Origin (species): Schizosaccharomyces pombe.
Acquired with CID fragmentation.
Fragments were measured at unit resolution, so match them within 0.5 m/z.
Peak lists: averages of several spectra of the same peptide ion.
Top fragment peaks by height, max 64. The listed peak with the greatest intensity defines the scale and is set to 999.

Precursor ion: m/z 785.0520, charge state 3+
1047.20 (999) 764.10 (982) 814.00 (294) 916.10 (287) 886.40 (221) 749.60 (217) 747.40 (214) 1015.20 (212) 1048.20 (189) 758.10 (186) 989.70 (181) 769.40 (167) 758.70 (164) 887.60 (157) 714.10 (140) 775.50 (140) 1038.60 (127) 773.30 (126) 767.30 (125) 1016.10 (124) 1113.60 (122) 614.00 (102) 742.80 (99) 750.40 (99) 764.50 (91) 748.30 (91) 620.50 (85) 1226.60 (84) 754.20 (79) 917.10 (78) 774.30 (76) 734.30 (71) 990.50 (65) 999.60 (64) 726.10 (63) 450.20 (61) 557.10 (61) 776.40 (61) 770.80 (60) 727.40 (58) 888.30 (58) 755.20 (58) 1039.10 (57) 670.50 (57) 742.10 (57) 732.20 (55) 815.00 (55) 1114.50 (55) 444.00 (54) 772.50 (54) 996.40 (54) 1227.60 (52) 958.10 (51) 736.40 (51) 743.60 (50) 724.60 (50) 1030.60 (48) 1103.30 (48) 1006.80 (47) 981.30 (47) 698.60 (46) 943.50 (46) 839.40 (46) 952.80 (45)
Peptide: LM(+15.99)DM(+15.99)GFAESILNIHEAVTTTK
How sure: 0.99
Mods: oxidation on M2 and oxidation on M4
Backbone bonds with an ion: 14 of 20
Source protein: ATP-dependent RNA helicase mss116, mitochondrial (mss116, O13622)
Position in protein: 200-220
Organism: Schizosaccharomyces pombe
Stretches of unproven order: G5-F6, A7-E8, A16-V17, T18-K21
Annotation:
1047.20 (999)[y19++] 764.10 (982)[?] 814.00 (294)[y15++] 916.10 (287)[y17++] 886.40 (221)[y8] 749.60 (217)[y7] 747.40 (214)[y20+++] 1015.20 (212)[?] 1048.20 (189)[?] 758.10 (186)[?] 989.70 (181)[y18++] 769.40 (167)[y14-H2O++] 758.70 (164)[?] 887.60 (157)[?] 714.10 (140)[y13++] 775.50 (140)[?] 1038.60 (127)[?] 773.30 (126)[?] 767.30 (125)[?] 1016.10 (124)[?] 1113.60 (122)[y10] 614.00 (102)[y11++] 742.80 (99)[?] 750.40 (99)[y7 M+1] 764.50 (91)[?] 748.30 (91)[?] 620.50 (85)[y6] 1226.60 (84)[y11] 754.20 (79)[?] 917.10 (78)[?] 774.30 (76)[?] 734.30 (71)[?] 990.50 (65)[?] 999.60 (64)[y9] 726.10 (63)[?] 450.20 (61)[y4] 557.10 (61)[?] 776.40 (61)[?] 770.80 (60)[?] 727.40 (58)[b6] 888.30 (58)[?] 755.20 (58)[?] 1039.10 (57)[?] 670.50 (57)[y12++] 742.10 (57)[?] 732.20 (55)[?] 815.00 (55)[?] 1114.50 (55)[y10 M+1] 444.00 (54)[?] 772.50 (54)[?] 996.40 (54)[b9-H2O] 1227.60 (52)[y11 M+1] 958.10 (51)[?] 736.40 (51)[?] 743.60 (50)[?] 724.60 (50)[?] 1030.60 (48)[?] 1103.30 (48)[?] 1006.80 (47)[?] 981.30 (47)[?] 698.60 (46)[?] 943.50 (46)[?] 839.40 (46)[?] 952.80 (45)[?]